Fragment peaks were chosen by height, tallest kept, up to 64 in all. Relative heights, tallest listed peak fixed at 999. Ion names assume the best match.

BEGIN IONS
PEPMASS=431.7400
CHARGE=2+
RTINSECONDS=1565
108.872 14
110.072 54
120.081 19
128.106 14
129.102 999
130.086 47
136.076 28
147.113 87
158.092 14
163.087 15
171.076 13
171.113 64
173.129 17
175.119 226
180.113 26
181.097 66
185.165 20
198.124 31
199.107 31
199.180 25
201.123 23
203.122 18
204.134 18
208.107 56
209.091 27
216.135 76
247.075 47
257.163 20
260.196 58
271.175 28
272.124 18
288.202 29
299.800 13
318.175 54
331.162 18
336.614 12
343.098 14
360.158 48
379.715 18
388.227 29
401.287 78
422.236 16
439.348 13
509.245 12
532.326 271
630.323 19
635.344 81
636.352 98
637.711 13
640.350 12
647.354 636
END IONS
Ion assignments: y1 +R = 175.119, y2 +L = 288.202, y4 +FP = 532.326, y5 +D = 647.354, b2 +KS = 216.135, b3 +D = 331.162, y1-17 = 158.092, y2-17 = 271.175, y5-17 = 630.323, b2-18 = 198.124, b2-17 = 199.107, int. DFP = 360.158, imm(F) = 120.081
Best candidate: KSDFPLR (probable)
Molecular formula: C39H63N11O11
Explained intensity: 39%
Cleavages seen: 4 of 6
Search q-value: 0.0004
From protein: Zinc finger protein 613 (ZNF613, Q6PF04)
Protein's organism: Homo sapiens
Residues the ladder does not order: K1-S2, F4-P5

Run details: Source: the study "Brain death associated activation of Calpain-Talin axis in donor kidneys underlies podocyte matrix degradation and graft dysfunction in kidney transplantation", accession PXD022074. organism=Homo sapiens. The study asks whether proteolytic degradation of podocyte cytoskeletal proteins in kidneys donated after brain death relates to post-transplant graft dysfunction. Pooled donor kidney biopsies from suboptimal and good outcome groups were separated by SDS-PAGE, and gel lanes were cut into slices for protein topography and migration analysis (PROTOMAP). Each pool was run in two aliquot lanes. Proteins were digested with trypsin. MS instrument: Q Exactive HF.